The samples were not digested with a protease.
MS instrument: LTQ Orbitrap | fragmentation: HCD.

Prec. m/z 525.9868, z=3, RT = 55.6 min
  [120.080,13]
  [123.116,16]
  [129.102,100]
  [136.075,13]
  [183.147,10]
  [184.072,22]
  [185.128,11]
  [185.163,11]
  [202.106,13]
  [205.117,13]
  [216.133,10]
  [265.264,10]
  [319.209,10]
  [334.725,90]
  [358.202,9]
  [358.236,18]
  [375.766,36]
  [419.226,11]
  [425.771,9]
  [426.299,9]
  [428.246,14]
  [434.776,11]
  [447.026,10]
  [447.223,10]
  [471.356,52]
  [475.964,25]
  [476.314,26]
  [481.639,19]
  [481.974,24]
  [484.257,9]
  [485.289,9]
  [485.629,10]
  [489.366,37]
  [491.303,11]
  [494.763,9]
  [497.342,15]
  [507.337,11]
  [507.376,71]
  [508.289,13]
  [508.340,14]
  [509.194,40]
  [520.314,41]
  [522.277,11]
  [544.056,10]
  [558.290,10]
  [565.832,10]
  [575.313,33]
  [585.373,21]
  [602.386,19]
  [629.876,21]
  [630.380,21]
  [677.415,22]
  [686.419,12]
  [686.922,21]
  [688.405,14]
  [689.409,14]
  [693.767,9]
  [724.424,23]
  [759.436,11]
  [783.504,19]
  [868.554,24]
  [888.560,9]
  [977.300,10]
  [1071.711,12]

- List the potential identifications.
  KALDFIASKGVKLVS 0.98

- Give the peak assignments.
  p-17(3+) = 520.314, b5 = 575.313, y14(2+) = 724.424, b13-18(2+) = 677.415, b12(2+) iso1 = 630.380, b12(2+) = 629.876, y6 = 602.386, b6 = 688.405, b4 = 428.246, y2 = 205.117, F immonium = 120.080, b13(2+) = 686.419, b7 = 759.436, int(FIAS) = 419.226, b11(2+) = 565.832, int(ALDF) = 447.223, b5-17 = 558.290, y9 = 888.560

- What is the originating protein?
  Alpha-actinin-1 (ACTN1, P12814), residues 95 to 109; number of other genes with the same peptide: 2.